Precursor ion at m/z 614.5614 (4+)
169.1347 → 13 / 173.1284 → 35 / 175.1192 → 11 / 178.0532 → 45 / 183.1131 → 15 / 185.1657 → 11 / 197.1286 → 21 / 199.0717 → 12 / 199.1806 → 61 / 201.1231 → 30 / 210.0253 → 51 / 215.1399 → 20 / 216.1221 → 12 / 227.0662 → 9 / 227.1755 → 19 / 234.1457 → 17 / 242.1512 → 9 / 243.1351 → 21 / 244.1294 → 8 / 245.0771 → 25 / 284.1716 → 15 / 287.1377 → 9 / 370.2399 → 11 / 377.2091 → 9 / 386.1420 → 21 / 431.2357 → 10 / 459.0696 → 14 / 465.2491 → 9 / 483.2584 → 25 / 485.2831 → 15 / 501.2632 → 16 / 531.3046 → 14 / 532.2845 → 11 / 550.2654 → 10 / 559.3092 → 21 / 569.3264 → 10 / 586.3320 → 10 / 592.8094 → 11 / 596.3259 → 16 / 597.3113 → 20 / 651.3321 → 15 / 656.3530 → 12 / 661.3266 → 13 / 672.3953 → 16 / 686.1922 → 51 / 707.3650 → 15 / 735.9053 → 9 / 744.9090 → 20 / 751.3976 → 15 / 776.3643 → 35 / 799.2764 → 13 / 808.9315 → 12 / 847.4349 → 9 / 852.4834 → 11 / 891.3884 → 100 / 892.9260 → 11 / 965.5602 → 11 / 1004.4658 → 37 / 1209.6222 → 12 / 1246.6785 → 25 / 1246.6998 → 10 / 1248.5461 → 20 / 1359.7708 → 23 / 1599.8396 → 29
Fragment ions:
* 173.1284 = a2
* 183.1131 = b2-H2O
* 201.1231 = b2
* 216.1221 = y3 2+
* 284.1716 = y2
* 431.2357 = y3
* 532.2845 = y4
* 559.3092 = b5
* 651.3321 = PPVLED internal
* 661.3266 = y5
* 672.3953 = b6
* 776.3643 = y6
* 891.3884 = y7
* 965.5602 = b9
* 1004.4658 = y8
* 1248.5461 = y10
Leading candidate: LSETKLPPVLEDEIDDETFHK (confident, 99%)
Formula: C109H171N25O39
Monoisotopic mass: 2454.2166 Da
Mass error: -0.0 ppm
Share of listed intensity explained: 32%
Taxon: Saccharomyces cerevisiae
Neutral mass: 2454.216 Da

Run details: The study's record names Chlamydomonas reinhardtii and Saccharomyces cerevisiae. The study asks how the ER membrane protein Ema19 affects the fate of mitochondrial precursor proteins that fail to be imported in yeast. Recorded for this sample: material: cell lysate; medium: full medium with 2% glucose; extract: GFP-Trap co-immunoprecipitation, on-bead tryptic digest. Protease for the digest: trypsin. Measured on Q Exactive HF. The software merged each recognised isotope cluster into one peak at charge 1.